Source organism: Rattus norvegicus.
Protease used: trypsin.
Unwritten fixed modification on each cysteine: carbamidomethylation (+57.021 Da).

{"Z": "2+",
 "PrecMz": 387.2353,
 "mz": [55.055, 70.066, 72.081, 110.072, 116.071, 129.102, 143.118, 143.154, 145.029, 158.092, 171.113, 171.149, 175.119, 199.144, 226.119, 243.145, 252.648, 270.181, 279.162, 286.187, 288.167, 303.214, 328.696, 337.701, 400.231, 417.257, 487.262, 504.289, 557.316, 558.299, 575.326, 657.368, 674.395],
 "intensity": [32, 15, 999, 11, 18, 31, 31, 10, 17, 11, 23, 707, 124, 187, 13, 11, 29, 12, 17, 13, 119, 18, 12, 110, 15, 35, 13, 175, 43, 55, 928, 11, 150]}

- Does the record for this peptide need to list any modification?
  No modifications to list.

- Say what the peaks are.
  y1: 175.12
y2: 303.21
y3: 417.26
y4: 504.29
y4(2+): 252.65
y5: 575.33
y5(2+): 288.17
y6: 674.40
y6(2+): 337.70
b2: 199.14
b3: 270.18
y1-NH3: 158.09
y2-NH3: 286.19
y3-NH3: 400.23
y4-NH3: 487.26
y5-H2O: 557.32
y5-NH3: 558.30
y5-H2O(2+): 279.16
y6-NH3: 657.37
y6-H2O(2+): 328.70
a2: 171.15
int VA-CO: 143.12
int VA: 171.11
int NK: 243.15
Imm-V: 72.08

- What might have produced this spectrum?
  VVASNKR [0.99]

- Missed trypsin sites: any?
  Yes, 1: after K6.

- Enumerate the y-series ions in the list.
  y1, y2, y3, y4, y5 and y6.